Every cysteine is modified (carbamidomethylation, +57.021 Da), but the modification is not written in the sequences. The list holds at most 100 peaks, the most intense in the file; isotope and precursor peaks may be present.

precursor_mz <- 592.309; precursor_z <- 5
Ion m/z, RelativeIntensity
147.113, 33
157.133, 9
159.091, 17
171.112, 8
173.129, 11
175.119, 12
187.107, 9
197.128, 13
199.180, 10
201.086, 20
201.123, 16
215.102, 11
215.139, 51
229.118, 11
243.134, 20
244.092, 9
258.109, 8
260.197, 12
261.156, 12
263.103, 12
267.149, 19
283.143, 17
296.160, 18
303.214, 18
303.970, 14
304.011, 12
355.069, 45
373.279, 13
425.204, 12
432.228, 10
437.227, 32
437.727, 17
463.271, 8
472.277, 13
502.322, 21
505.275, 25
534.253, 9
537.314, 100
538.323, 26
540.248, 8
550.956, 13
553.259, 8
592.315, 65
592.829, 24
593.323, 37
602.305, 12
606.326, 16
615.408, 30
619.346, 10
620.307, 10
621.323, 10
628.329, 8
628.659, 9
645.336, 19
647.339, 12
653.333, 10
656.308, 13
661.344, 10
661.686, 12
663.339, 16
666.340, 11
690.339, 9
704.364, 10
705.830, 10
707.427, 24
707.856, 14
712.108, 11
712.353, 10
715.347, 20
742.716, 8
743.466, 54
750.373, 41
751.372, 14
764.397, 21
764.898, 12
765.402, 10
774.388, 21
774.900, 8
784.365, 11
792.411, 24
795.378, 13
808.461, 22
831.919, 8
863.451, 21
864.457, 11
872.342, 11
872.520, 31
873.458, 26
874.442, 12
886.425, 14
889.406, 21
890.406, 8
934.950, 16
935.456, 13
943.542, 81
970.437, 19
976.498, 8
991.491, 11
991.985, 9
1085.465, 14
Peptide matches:
#1 LPGHAGSINEVAFHPDEPIILSASSDKR (almost certain)
Formula: C130H205N37O42; Monoisotopic mass: 2956.5043 Da; Share of listed intensity explained: 22%; Cleavages seen: 16 of 27; Protein match: U5 small nuclear ribonucleoprotein 40 kDa protein (SNRNP40, Q2HJH6); Location: 324-351; Taxon: Bos taurus; Observed mass: 2956.509 Da
Matched peaks:
m/z 175.12: y1
m/z 267.15: b6++
m/z 303.21: y2
m/z 432.23: y8++
m/z 505.28: y4
m/z 602.31: b7-H2O
m/z 620.31: b7
m/z 628.33: y17+++
m/z 628.66: y17+++ isotope
m/z 645.34: y6-H2O
m/z 647.34: b13++
m/z 661.34: y18+++
m/z 663.34: y6
m/z 704.36: y19+++
m/z 750.37: y7
m/z 751.37: y7 isotope
m/z 764.40: b15++
m/z 764.90: b15++ isotope
m/z 765.40: b15++ 2nd isotope
m/z 863.45: y8
m/z 864.46: y8 isotope
m/z 886.43: b17++
m/z 934.95: b18++
m/z 935.46: b18++ isotope
m/z 976.50: b10
m/z 991.49: b19++
m/z 991.99: b19++ isotope
Another precursor seems to contribute: VDDAMLMFDK, charge 2, m/z 592.77; its peaks: y1 147.11, b2 215.10, y4 540.25, y5 653.33, y8 970.44, y9 1085.47

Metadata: Taxon: Bos taurus. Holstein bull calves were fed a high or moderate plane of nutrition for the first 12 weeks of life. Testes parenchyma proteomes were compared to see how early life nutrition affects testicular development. Recorded for this sample: material: testes parenchyma. The proteins underwent trypsin digestion. Mass spectrometer Q Exactive, fragmentation HCD.